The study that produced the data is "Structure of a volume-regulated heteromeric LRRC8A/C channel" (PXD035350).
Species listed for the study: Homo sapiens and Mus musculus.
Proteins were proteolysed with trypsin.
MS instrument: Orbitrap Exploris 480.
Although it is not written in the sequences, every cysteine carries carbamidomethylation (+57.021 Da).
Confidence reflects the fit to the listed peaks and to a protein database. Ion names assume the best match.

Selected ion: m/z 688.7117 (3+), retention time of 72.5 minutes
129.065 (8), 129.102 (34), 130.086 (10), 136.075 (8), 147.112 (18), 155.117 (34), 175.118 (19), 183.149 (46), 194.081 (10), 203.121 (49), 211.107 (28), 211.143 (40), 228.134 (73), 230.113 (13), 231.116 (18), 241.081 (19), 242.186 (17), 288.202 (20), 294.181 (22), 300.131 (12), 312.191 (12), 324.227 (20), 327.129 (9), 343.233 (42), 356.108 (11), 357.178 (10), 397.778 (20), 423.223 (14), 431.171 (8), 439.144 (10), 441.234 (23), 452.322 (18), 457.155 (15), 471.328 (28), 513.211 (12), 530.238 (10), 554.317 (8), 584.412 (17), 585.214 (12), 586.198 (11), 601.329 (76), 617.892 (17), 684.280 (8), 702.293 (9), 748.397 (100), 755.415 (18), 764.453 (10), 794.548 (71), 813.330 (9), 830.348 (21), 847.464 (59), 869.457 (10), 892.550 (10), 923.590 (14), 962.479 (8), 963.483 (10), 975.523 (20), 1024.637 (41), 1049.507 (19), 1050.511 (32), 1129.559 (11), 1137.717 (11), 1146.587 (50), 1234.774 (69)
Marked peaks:
  147.112 y1
  343.233 y3
  471.328 y4
  584.412 y5
  794.548 y7
  397.778 y7^2
  923.590 y8
  1024.637 y9
  1137.717 y10
  1234.774 y11
  617.892 y11^2
  228.134 b2
  357.178 b3
  702.293 b6
  830.348 b7
  129.102 y1-H2O
  130.086 y1-NH3
  211.107 b2-NH3
  684.280 b6-H2O
  813.330 b7-NH3
  294.181 PLT-H2O internal
  312.191 PLT internal
  324.227 PII internal
  441.234 PLTE internal
  452.322 PIIK internal
Putative peptide: VQEEDTQPLTEPIIKPVK
How sure: almost certain, 99%
Modified residues: none | Formula: C92H154N22O31 | Calculated monoisotopic mass: 2063.1150 Da | Intensity explained: 43% | Bonds covered: 12 of 17 | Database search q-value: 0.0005 | Neutral mass: 2063.113 Da | Specificity: one end was not made by the enzyme | Stretches of unproven order: V1-Q2, E4-T6, P12-I13, P16-V17